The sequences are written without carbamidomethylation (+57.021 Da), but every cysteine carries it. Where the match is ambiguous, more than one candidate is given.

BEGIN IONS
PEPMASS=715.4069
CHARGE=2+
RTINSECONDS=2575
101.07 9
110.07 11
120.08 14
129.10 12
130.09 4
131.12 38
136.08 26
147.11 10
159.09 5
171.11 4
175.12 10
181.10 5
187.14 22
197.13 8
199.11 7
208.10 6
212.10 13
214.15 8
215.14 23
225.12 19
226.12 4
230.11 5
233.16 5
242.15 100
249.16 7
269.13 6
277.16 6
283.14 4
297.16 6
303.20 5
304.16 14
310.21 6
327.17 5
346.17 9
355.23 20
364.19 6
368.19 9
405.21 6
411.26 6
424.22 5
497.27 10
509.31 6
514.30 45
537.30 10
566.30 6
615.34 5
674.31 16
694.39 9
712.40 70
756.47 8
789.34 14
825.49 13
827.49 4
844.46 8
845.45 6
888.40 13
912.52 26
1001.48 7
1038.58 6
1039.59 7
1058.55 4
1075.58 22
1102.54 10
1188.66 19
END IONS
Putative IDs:
  LQLYSLPTPNGVK (prob. 99%)
PTMs: none; Molecular formula: C66H108N16O19; Monoisotopic mass: 1428.7977 Da; Matched intensity: 62%
Explained peaks:
  242.15 b2
  712.40 y7
  514.30 y5
  136.08 immonium Y
  912.52 y9
  1075.58 y10
  355.23 b3
  225.12 b2-NH3
  1188.66 y11
  212.10 int(PN)
  825.49 y8
  129.10 y1-H2O
  147.11 y1
  497.27 y5-NH3
  694.39 y7-H2O
  101.07 immonium Q
  346.17 int(LYS-H2O)
  368.19 int(PNGV)
  214.15 a2
  199.11 int(PT)
  249.16 int(LY-CO)
  269.13 int(PNG)
  405.21 int(QLY)
  277.16 int(LY)
  566.30 int(PTPNGV)
  364.19 int(LYS)
  181.10 int(PT-H2O)
  303.20 y3
  615.34 y6
  1058.55 y10-NH3
  130.09 y1-NH3
  171.11 int(PT-CO)

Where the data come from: Cleaved with trypsin. Spectra were acquired by HCD fragmentation; the instrument was Q Exactive HF.